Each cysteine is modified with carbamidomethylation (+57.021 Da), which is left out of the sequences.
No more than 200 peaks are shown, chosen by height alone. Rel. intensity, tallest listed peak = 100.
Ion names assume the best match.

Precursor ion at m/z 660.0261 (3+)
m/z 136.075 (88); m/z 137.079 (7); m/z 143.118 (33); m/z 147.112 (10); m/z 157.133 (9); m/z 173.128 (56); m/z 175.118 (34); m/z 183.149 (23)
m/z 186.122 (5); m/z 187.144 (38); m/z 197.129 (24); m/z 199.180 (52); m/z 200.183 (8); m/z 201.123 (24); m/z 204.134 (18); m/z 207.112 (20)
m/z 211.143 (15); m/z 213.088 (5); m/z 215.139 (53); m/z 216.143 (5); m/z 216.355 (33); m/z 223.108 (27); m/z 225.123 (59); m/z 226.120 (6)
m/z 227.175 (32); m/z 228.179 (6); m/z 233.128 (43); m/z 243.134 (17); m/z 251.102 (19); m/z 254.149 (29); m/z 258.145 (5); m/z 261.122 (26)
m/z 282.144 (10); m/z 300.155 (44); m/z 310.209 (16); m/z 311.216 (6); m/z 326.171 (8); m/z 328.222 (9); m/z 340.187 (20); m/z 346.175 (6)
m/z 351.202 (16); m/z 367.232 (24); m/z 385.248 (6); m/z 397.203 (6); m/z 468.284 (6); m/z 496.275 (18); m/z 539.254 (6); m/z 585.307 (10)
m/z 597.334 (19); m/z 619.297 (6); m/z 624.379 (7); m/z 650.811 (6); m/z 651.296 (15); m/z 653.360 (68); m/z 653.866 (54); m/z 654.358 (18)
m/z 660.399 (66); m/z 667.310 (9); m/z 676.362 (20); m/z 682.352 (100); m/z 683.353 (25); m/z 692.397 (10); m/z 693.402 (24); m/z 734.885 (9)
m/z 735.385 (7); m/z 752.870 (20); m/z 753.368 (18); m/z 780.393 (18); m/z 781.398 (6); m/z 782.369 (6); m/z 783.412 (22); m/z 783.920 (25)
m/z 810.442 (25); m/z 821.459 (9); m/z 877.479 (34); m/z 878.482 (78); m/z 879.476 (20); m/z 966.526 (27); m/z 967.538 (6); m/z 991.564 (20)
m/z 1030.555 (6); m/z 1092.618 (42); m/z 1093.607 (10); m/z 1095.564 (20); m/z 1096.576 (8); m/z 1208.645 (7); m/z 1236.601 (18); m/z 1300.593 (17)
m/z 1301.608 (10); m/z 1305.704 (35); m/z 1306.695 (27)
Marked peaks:
| m/z | ion |
|---|---|
| 175.12 | y1 +R |
| 585.31 | y5 |
| 682.35 | y6 +P |
| 810.44 | y7 +K |
| 966.53 | y9 +GV |
| 1095.56 | y10 +E |
| 1208.65 | y11 +L |
| 1305.70 | y12 +P |
| 653.36 | y12++ |
| 734.89 | y13++ +Y |
| 783.41 | y14++ +P |
| 243.13 | b2 +EL |
| 300.16 | b3 +G |
| 225.12 | b2-H2O |
| 282.14 | b3-H2O |
| 215.14 | a2 |
| 340.19 | int PLE |
| 397.20 | int PLEG |
| 496.28 | int PLEGV |
| 136.08 | immonium Y |
| 137.08 | immonium Y 13C |
| 216.14 | a2 13C |
| 653.87 | y12++ 13C |
| 683.35 | y6 13C |
| 735.39 | y13++ 13C |
| 783.92 | y14++ 13C |
| 967.54 | y9 13C |
| 1096.58 | y10 13C |
Best candidate: ELGIPYPLEGVKPPTPDR (almost certain, 99%)
Modified residues: none
Molecular formula: C91H144N22O27
Precursor error: -0.3 ppm
Explained intensity: 40%
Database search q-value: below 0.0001
From protein: Pyruvate formate-lyase-activating enzyme (act, O68575)
Residues the ladder does not order: E1-L2, G10-V11, P14-D17

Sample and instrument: Species: Streptococcus mutans serotype C. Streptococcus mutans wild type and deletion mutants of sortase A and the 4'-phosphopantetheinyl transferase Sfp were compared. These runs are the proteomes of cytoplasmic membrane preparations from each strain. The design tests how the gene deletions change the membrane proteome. Sample conditions: material: cytoplasmic membrane; medium: Terleckyj defined medium; genotype: srtA deletion. Peptides were produced with trypsin as the protease. These spectra were measured on Q Exactive HF.